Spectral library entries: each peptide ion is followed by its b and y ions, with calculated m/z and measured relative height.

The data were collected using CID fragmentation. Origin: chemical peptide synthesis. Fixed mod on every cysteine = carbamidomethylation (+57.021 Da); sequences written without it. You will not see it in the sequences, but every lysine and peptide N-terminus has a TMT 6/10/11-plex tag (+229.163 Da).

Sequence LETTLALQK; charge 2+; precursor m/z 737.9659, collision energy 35
• [343.254,380] [b1]
• [344.731,40] [y4^2+]
• [376.276,570] [y1]
• [472.297,730] [b2]
• [504.334,680] [y2]
• [573.345,330] [b3]
• [617.418,820] [y3]
• [674.392,500] [b4]
• [688.456,1000] [y4]
• [787.476,700] [b5]
• [801.540,520] [y5]
• [858.513,980] [b6]
• [902.587,480] [y6]
• [971.597,610] [b7]
• [1003.635,780] [y7]
• [1099.656,450] [b8]
• [1132.677,650] [y8]

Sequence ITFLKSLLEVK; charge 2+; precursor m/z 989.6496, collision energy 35
• [343.254,200] [b1]
• [376.276,770] [y1]
• [415.781,30] [y5^2+]
• [444.302,210] [b2]
• [459.297,20] [y6^2+]
• [475.344,600] [y2]
• [531.360,140] [b5^2+]
• [574.876,80] [b6^2+]
• [591.370,290] [b3]
• [604.387,600] [y3]
• [631.418,180] [b7^2+]
• [637.926,80] [y7^2+]
• [687.960,180] [b8^2+]
• [694.468,180] [y8^2+]
• [704.454,330] [b4]
• [717.471,560] [y4]
• [752.481,1000] [b9^2+]
• [768.002,250] [y9^2+]
• [802.015,610] [b10^2+]
• [818.526,850] [y10^2+]
• [830.555,310] [y5]
• [917.587,860] [y6]
• [1061.712,690] [b5]
• [1148.744,310] [b6]
• [1261.828,380] [b7]
• [1274.845,490] [y7]
• [1374.912,530] [b8]
• [1387.929,240] [y8]
• [1503.955,800] [b9]
• [1534.997,230] [y9]
• [1603.023,610] [b10]
• [1636.045,360] [y10]

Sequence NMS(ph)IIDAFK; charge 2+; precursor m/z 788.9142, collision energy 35
• [344.213,120] [b1]
• [376.276,200] [y1]
• [475.254,120] [b2]
• [523.344,150] [y2]
• [594.381,1000] [y3]
• [617.311,20] [y8^2+]
• [642.252,20] [b3]
• [709.408,280] [y4]
• [755.336,50] [b4]
• [822.492,240] [y5]
• [868.420,150] [b5]
• [935.576,360] [y6]
• [983.447,380] [b6]
• [1054.484,70] [b7]
• [1102.575,70] [y7]
• [1201.553,80] [b8]
• [1233.615,50] [y8]

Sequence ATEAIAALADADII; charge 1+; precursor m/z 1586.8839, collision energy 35
• [531.298,150] [b3]
• [602.335,210] [b4]
• [715.419,320] [b5]
• [786.456,430] [b6]
• [857.493,560] [b7]
• [970.577,420] [b8]
• [1041.614,280] [b9]
• [1156.641,540] [b10]
• [1227.678,220] [b11]
• [1342.705,1000] [b12]
• [1455.789,690] [b13]

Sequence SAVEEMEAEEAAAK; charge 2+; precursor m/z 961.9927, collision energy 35
• [317.202,190] [b1]
• [376.276,570] [y1]
• [388.239,360] [b2]
• [447.313,570] [y2]
• [459.758,150] [y7^2+]
• [487.308,490] [b3]
• [518.350,460] [y3]
• [589.387,810] [y4]
• [616.350,740] [b4]
• [718.430,700] [y5]
• [745.393,1000] [b5]
• [803.895,20] [y13^2+]
• [847.472,540] [y6]
• [876.433,610] [b6]
• [918.509,950] [y7]
• [1005.476,950] [b7]
• [1047.552,440] [y8]
• [1076.513,660] [b8]
• [1178.592,770] [y9]
• [1205.556,660] [b9]
• [1307.635,560] [y10]
• [1334.598,760] [b10]
• [1405.635,590] [b11]
• [1436.678,710] [y11]
• [1476.673,610] [b12]
• [1535.746,260] [y12]
• [1547.710,480] [b13]
• [1606.783,210] [y13]

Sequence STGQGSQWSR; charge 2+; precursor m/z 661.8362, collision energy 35
• [262.151,89] [y2]
• [317.202,222] [b1]
• [332.164,22] [y5^2+]
• [360.675,22] [y6^2+]
• [418.250,200] [b2]
• [424.704,22] [y7^2+]
• [448.230,289] [y3]
• [475.271,244] [b3]
• [576.289,200] [y4]
• [603.330,711] [b4]
• [720.342,333] [y6]
• [747.383,667] [b6]
• [848.401,156] [y7]
• [875.442,1000] [b7]
• [905.422,467] [y8]
• [1006.470,489] [y9]
• [1061.521,333] [b8]
• [1148.553,333] [b9]

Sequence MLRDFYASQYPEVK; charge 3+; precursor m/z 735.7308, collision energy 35
• [315.702,20] [b3^2+]
• [351.223,120] [y4^2+]
• [361.211,30] [b1]
• [373.215,100] [b4^2+]
• [376.276,270] [y1]
• [432.755,100] [y5^2+]
• [474.295,80] [b2]
• [475.344,240] [y2]
• [528.281,70] [b6^2+]
• [563.799,80] [b7^2+]
• [604.387,210] [y3]
• [607.315,130] [b8^2+]
• [630.396,10] [b3]
• [657.351,250] [y9^2+]
• [671.345,880] [b9^2+]
• [701.440,1000] [y4]
• [745.423,20] [b4]
• [752.876,600] [b10^2+]
• [788.398,20] [y11^2+]
• [801.403,60] [b11^2+]
• [864.503,170] [y5]
• [865.924,270] [b12^2+]
• [866.449,90] [y12^2+]
• [915.458,70] [b13^2+]
• [922.991,30] [y13^2+]
• [992.561,30] [y6]
• [1055.555,70] [b6]
• [1079.593,30] [y7]
• [1126.592,50] [b7]
• [1150.631,40] [y8]
• [1213.624,40] [b8]
• [1313.694,90] [y9]
• [1341.682,120] [b9]
• [1460.762,40] [y10]
• [1504.746,90] [b10]

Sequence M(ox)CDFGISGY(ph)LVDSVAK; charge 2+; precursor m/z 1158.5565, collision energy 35
• [376.276,190] [y1]
• [377.206,30] [b1]
• [447.313,210] [y2]
• [537.236,20] [b2]
• [546.381,40] [y3]
• [630.826,20] [y9^2+]
• [633.413,1000] [y4]
• [652.263,440] [b3]
• [674.342,20] [y10^2+]
• [730.884,50] [y11^2+]
• [748.440,170] [y5]
• [799.332,120] [b4]
• [847.509,130] [y6]
• [856.353,120] [b5]
• [890.442,20] [y14^2+]
• [960.593,110] [y7]
• [969.437,330] [b6]
• [1056.469,140] [b7]
• [1113.491,80] [b8]
• [1203.622,40] [y8]
• [1260.644,170] [y9]
• [1347.676,500] [y10]
• [1356.520,90] [b9]
• [1460.760,80] [y11]
• [1469.604,60] [b10]
• [1517.781,210] [y12]
• [1568.673,120] [b11]
• [1664.850,670] [y13]
• [1683.700,420] [b12]
• [1770.732,20] [b13]
• [1779.877,60] [y14]
• [1869.800,20] [b14]
• [1939.907,50] [y15]
• [1940.837,140] [b15]

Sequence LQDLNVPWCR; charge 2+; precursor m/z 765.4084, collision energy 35
• [335.150,20] [y2]
• [343.254,130] [b1]
• [359.179,10] [y5^2+]
• [416.200,20] [y6^2+]
• [471.313,110] [b2]
• [472.742,30] [y7^2+]
• [521.229,30] [y3]
• [530.256,20] [y8^2+]
• [586.340,980] [b3]
• [594.285,30] [y9^2+]
• [618.282,530] [y4]
• [699.424,450] [b4]
• [717.350,170] [y5]
• [813.467,440] [b5]
• [831.393,100] [y6]
• [912.535,630] [b6]
• [944.477,1000] [y7]
• [1009.588,20] [b7]
• [1059.504,130] [y8]
• [1187.563,190] [y9]
• [1195.667,40] [b8]
• [1355.698,60] [b9]

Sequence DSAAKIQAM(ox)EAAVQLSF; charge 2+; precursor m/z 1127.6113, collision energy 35
• [345.197,110] [b1]
• [432.229,20] [b2]
• [494.261,10] [y4]
• [503.266,30] [b3]
• [574.303,30] [b4]
• [593.329,20] [y5]
• [622.374,50] [b8^2+]
• [664.366,30] [y6]
• [695.892,20] [b9^2+]
• [735.404,10] [y7]
• [760.413,140] [b10^2+]
• [795.932,380] [b11^2+]
• [831.450,730] [b12^2+]
• [840.963,20] [y13^2+]
• [864.446,30] [y8]
• [876.482,10] [y14^2+]
• [880.984,860] [b13^2+]
• [912.000,30] [y15^2+]
• [931.561,190] [b5]
• [945.014,1000] [b14^2+]
• [955.516,30] [y16^2+]
• [1001.556,590] [b15^2+]
• [1044.645,200] [b6]
• [1082.519,70] [y10]
• [1172.704,110] [b7]
• [1210.577,20] [y11]
• [1243.741,40] [b8]
• [1390.776,30] [b9]
• [1519.819,30] [b10]
• [1590.856,30] [b11]
• [1661.893,20] [b12]
• [1760.962,40] [b13]

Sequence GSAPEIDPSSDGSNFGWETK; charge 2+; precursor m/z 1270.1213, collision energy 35
• [374.224,30] [b2]
• [376.276,20] [y1]
• [445.261,70] [b3]
• [477.323,20] [y2]
• [606.366,40] [y3]
• [671.356,100] [b5]
• [784.440,70] [b6]
• [792.445,20] [y4]
• [849.467,50] [y5]
• [899.467,1000] [b7]
• [996.535,30] [y6]
• [999.468,10] [y16^2+]
• [1047.995,30] [y17^2+]
• [1083.552,30] [b9]
• [1110.578,20] [y7]
• [1170.584,20] [b10]
• [1197.610,20] [y8]
• [1254.632,250] [y9]
• [1285.611,160] [b11]
• [1369.659,20] [y10]
• [1429.664,10] [b13]
• [1456.691,30] [y11]
• [1543.723,30] [y12]
• [1640.775,850] [y13]
• [1690.776,20] [b15]
• [1747.797,10] [b16]
• [1755.802,90] [y14]
• [1868.886,20] [y15]
• [1933.877,30] [b17]